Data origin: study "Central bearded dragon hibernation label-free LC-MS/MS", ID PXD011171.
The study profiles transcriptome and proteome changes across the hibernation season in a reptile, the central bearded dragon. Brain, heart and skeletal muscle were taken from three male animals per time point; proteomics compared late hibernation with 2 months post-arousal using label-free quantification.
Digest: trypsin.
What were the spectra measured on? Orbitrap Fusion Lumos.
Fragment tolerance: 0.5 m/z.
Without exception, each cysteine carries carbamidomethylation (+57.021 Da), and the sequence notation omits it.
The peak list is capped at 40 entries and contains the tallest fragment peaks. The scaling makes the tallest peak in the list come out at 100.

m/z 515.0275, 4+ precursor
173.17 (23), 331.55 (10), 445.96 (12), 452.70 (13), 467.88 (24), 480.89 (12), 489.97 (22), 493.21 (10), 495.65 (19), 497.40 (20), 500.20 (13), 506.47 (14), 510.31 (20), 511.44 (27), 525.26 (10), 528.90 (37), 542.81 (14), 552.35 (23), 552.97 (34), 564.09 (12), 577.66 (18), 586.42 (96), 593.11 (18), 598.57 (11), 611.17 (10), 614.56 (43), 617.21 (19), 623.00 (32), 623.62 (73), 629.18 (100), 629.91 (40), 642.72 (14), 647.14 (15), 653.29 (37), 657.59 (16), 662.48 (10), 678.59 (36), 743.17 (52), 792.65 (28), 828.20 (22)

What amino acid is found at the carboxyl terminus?
Arginine, i.e. R.

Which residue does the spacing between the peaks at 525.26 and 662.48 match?
Gap 137.22: histidine (H), residue mass 137.06.

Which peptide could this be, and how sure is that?
TAETAVEKTVHVEHPRPR
Est. probability: 99%

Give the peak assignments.
b2 173.17; y7^2 445.96; y11^3 452.70; y4 525.26; y13^3 528.90; y9^2 564.09; y15^3 586.42; y10^2 614.56; y16^3 629.18; y5 662.48; y11^2 678.59; y12^2 743.17; y13^2 792.65; y14^2 828.20

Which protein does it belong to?
Titin (TTN, A0ABM5EUM0), residues 758 to 775.

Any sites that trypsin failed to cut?
1 left uncut: after K8.